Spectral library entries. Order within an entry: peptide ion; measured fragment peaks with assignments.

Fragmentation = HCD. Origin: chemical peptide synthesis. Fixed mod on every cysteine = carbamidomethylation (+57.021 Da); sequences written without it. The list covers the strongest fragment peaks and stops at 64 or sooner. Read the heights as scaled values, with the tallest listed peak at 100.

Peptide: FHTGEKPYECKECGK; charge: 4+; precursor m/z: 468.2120
110.072	11	immonium H
120.081	49	immonium F
129.102	80	y1-H2O
130.086	7	y1-NH3
136.076	6	immonium Y
147.113	11	y1
157.097	18	?
159.077	8	internal TG
166.061	11	?
221.128	6	?
233.128	11	internal PY-CO
240.134	12	?
257.140	14	a2
261.123	8	internal PY
268.108	15	?
285.135	63	b2
364.165	10	y3
386.183	8	b3
390.835	46	y9 3+
391.170	54	y6 2+
410.197	6	?
415.839	6	?
426.199	10	?
426.942	13	?
427.193	11	?
431.445	48	y14 4+
431.696	29	y14 4+ M+1
440.261	7	?
442.212	17	?
459.205	6	?
459.455	11	?
459.701	10	?
462.540	8	?
463.709	86	parent-H2O 4+
463.960	90	parent-NH3 4+
493.208	15	y4
495.556	14	y12 3+
511.298	12	?
523.234	10	?
523.568	11	?
529.238	100	y13 3+
537.221	19	y8 2+
545.252	9	b9 2+
554.235	10	b5-H2O
559.277	57	?
568.921	25	?
569.255	30	?
572.245	19	b5
574.924	33	y14 3+
578.260	16	?
581.250	6	?
584.768	19	?
585.749	91	y9 2+
596.786	6	?
598.265	11	?
604.272	8	y5-NH3
613.279	71	?
623.796	9	?
628.784	26	?
649.797	7	y10 2+
652.309	64	?
700.340	7	b6
742.831	7	y12 2+
768.401	7	?
Match confidence: near certain, 99%

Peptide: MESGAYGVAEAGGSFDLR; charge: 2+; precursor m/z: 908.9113
104.053	9	immonium M
110.071	9	?
129.102	9	?
136.076	15	immonium Y
169.134	10	?
173.092	8	?
173.128	8	?
175.119	20	y1
181.261	7	?
188.074	6	?
197.128	12	?
216.098	14	internal SGA
218.149	6	?
226.158	8	?
233.094	11	a2
247.300	7	?
261.090	24	b2
262.121	6	?
273.117	6	internal AGGS
288.203	81	y2
292.131	6	internal GAY
322.168	7	?
327.132	8	?
345.143	9	internal ESGA
348.120	6	b3
349.150	7	internal GAYG
436.178	8	?
476.179	7	b5
480.205	7	?
530.223	7	?
535.546	6	?
594.230	8	?
637.330	6	y5
692.312	8	?
692.837	6	?
694.352	10	y6
751.373	31	y7
793.090	7	?
822.412	47	y8
844.420	7	?
861.385	10	?
870.390	10	?
904.464	6	?
933.452	8	y9-H2O
951.460	36	y9
965.955	8	?
978.541	6	?
990.811	7	?
1022.487	100	y10
1038.965	10	?
1121.560	28	y11
1160.565	9	y12-H2O
1178.581	75	y12
1190.573	7	?
1265.150	7	?
1330.679	7	?
1341.629	51	y13
1342.651	11	?
1362.643	7	?
1412.643	7	?
1469.681	11	?
1556.742	16	y16
1638.104	7	?
1661.010	7	?
Match confidence: near certain, 99%